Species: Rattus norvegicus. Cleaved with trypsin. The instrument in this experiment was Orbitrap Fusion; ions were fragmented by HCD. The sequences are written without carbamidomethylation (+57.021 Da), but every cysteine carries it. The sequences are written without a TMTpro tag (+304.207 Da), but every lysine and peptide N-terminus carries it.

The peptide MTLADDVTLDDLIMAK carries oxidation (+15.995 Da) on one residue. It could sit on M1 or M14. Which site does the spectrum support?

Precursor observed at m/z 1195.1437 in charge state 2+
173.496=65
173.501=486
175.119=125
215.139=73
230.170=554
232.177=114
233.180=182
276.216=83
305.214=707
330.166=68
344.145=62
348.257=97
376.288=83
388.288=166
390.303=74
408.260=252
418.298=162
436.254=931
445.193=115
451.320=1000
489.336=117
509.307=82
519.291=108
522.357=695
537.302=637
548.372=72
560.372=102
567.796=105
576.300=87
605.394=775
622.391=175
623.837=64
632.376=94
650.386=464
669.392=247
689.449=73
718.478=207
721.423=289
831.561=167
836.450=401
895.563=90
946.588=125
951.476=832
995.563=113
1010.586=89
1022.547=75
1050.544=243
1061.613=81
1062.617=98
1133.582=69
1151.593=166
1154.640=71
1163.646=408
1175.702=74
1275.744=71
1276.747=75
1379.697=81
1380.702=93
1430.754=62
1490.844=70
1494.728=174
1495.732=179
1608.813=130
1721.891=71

Checked against b1 at 436.254, b2 at 537.302 and b6 at 951.476: M14 fits, no fit for M1. The answer is M14, corresponding to MTLADDVTLDDLIM(+15.99)AK.

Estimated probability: 0.99
Fragment matches: {"451.320": "y1", "436.254": "b1", "951.476": "b6", "605.394": "y3-CH4SO", "305.214": "tag ion", "522.357": "y2", "537.302": "b2", "650.386": "b3", "836.450": "b5", "721.423": "b4", "408.260": "a1", "669.392": "y3", "1050.544": "b7", "718.478": "y4-CH4SO", "1495.732": "b11 M+1", "622.391": "a3", "1494.728": "b11", "831.561": "y5-CH4SO", "1151.593": "b8", "946.588": "y6-CH4SO", "445.193": "int. TLDD", "519.291": "b2-H2O", "1062.617": "y7-CH4SO M+1", "632.376": "b3-H2O", "1380.702": "b10 M+1", "895.563": "y5", "1010.586": "y6", "509.307": "a2", "1061.613": "y7-CH4SO", "1379.697": "b10", "1276.747": "y9-CH4SO M+1", "1022.547": "a7", "215.139": "int. TL", "1275.744": "y9-CH4SO", "1721.891": "y13-H2O", "1133.582": "b8-H2O", "330.166": "int. TLD", "344.145": "int. LDD"}